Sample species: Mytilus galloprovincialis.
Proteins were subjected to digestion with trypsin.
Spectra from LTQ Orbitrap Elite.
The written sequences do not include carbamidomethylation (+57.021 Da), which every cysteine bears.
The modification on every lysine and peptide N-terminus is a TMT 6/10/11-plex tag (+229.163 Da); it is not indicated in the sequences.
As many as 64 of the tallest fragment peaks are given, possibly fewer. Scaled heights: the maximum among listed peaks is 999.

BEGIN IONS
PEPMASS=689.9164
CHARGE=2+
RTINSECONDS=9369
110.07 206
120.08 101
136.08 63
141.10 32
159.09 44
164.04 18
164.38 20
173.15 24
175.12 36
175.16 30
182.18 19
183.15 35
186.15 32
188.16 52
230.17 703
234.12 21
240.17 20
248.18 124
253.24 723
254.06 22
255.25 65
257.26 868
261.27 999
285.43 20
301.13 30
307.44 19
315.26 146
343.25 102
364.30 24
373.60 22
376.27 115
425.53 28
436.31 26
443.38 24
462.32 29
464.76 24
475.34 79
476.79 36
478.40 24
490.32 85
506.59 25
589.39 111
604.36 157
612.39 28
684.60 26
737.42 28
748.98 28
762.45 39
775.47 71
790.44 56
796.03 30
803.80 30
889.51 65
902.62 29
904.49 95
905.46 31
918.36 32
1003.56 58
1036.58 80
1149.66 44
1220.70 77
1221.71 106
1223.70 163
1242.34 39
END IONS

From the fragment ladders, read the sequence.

With m/z 689.9164 and charge 2+, the precursor has a neutral mass of 1377.818 Da.

y ladder (C-terminus first), start = water + proton (19.018):
y1 376.27: +357.25 = K(+229.16)
y2 475.34: +99.07 = V
y3 589.39: +114.05 = N
y4 775.47: +186.08 = W
y5 889.51: +114.04 = N
y6 1036.58: +147.07 = F
Going from the last y ion to the whole peptide (MH+): 342.25 = L/I with the terminal +229.16

b ions, from the N-terminus, starting at a proton (1.007):
b1 343.25: +342.24 = L/I with the terminal +229.16
b2 490.32: +147.07 = F
b3 604.36: +114.04 = N
b4 790.44: +186.08 = W
b5 904.49: +114.05 = N
b6 1003.56: +99.07 = V
Last b ion to MH+ minus water: 357.25 = K(+229.16)

It matches IFNWNVK, which is 1377.817 Da by calculation. Note that the steps do not separate L from I.

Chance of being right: 99%
Annotated peaks:
intact tag 230.17
b_3 604.36
a_1 315.26
y_1 376.27
y_3 589.39
b_1 343.25
Imm-F 120.08
b_5 904.49
b_2 490.32
y_6 1036.58
y_2 475.34
y_4 775.47
y_5 889.51
b_6 1003.56
b_4 790.44
Imm-W 159.09
a_4 762.45
a_2 462.32